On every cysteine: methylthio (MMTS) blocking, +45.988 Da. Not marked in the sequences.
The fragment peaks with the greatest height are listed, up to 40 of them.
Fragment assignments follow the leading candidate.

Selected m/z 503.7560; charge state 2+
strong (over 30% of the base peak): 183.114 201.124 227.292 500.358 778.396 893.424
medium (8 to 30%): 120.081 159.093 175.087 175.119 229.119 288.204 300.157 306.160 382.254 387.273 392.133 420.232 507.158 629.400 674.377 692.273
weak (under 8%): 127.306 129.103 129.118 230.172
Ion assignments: 175.119 is y1 +R; 288.204 is y2 +I; 387.273 is y3 +V; 500.358 is y4 +L; 629.400 is y5 +E; 778.396 is y6 +C; 893.424 is y7 +D; 229.119 is b2 +LD; 507.158 is b4 +CE; 201.124 is a2; 392.133 is CEL internal
Top candidate: LDCELVIR (confidence 0.50) / LDCEIVIR (confidence 0.50)
Leucine and isoleucine cannot be told apart here.

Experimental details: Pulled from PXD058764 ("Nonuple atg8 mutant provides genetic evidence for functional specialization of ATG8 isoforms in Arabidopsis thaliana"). Organism of origin: Arabidopsis thaliana. Recorded for this sample: strain: Col-0; material: seedlings, 7-day-old; extract: streptavidin pull-down of biotinylated proteins, on-bead trypsin digest. For digestion, trypsin was used. For these measurements the instrument was Orbitrap Exploris 480 and fragmentation was done by HCD.